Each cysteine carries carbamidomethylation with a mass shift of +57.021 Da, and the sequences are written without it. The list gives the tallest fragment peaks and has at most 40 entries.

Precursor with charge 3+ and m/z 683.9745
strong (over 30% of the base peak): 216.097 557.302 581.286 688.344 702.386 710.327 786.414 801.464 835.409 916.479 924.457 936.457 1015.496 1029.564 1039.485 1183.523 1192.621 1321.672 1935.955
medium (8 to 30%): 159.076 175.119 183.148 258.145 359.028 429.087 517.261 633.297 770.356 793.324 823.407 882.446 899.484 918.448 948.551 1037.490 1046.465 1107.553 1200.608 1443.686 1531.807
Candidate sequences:
* M(+15.99)LQQM(+15.99)EAFDTLEMQFR [probable]
Elemental formula: C87H136N22O29S3 | Calculated mass: 2048.9006 Da | Precursor error: +0.5 ppm | Matched intensity: 17% | Bond coverage: 7 of 15 | Stretches of unproven order: M1-E6, A7-F8, M13-F15
Fragment ions:
mz,ion
175.119,y1
581.286,y4
710.327,y5
793.324,b6
823.407,y6
924.457,y7
1039.485,y8
Probably mixed in: SQYDILFHFEHGWDQK (3+, m/z 683.99): b2 216.097, y5 633.297, y6 770.356, y8 1046.465, y9 1183.523, y11 1443.686

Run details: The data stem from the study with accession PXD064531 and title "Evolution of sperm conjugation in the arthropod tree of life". Sample conditions: organism: Cuerna striata; material: spermatostyles (pooled from several males); extract: SDS-PAGE gel slice, in-gel tryptic digest; fraction: gel slice 4. Enzyme used for proteolysis: trypsin. Mass spectrometer: Orbitrap Fusion Lumos.